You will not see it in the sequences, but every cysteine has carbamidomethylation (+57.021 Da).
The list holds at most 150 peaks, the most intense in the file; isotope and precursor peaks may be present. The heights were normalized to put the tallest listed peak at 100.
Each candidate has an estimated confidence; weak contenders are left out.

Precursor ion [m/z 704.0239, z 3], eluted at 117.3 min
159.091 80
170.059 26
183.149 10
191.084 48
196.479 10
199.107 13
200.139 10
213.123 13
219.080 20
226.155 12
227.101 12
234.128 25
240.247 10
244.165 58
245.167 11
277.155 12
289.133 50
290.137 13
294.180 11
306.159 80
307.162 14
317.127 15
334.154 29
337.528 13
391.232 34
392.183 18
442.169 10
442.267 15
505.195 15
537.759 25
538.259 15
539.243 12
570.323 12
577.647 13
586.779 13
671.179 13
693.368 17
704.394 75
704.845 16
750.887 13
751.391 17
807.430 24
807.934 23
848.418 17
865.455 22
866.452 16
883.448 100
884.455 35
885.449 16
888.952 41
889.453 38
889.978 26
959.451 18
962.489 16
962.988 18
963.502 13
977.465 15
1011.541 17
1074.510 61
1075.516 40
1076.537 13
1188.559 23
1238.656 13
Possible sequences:
* WFYIDFGGLKPAGSEPTPK, 99%
Modified residues: none | Molecular formula: C102H144N22O27 | Monoisotopic mass: 2109.0571 Da | Precursor mass error: -3.4 ppm | Explained intensity: 51% | Cleavages seen: 10 of 18 | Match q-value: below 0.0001 | Source protein: Electrogenic aspartate/glutamate antiporter SLC25A12, mitochondrial (SLC25A12, O75746) | Residues: 604-622 | Protein's organism: Homo sapiens | Neutral mass: 2109.050 Da
Fragment assignments:
159.091	Imm-W
199.107	int. PT
213.123	y4-NH3^2
226.155	y2-H2O
227.101	int. EP
244.165	y2
245.167	y2 13C
277.155	y5-H2O^2
306.159	a2
307.162	a2 13C
334.154	b2
392.183	int. YID
442.267	y4
539.243	int. PAGSEP
693.368	y14^2
750.887	y15^2
751.391	y15^2 13C
807.430	y16^2
807.934	y16^2 13C
865.455	y9-H2O
866.452	y9-H2O 13C
883.448	y9
884.455	y9 13C
888.952	y17^2
889.453	y17^2 13C
962.489	y18^2
962.988	y18^2 13C
1011.541	y10
1238.656	y13

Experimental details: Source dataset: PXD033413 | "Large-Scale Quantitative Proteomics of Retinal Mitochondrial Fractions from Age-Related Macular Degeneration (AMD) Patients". The analysed material came from Homo sapiens. Recorded for this sample: material: retinal pigment epithelium, organelle-enriched fraction; clinical group: no AMD (Minnesota Grading System stage 1). Digestion: trypsin. Mass spectrometer used: Orbitrap Fusion Lumos.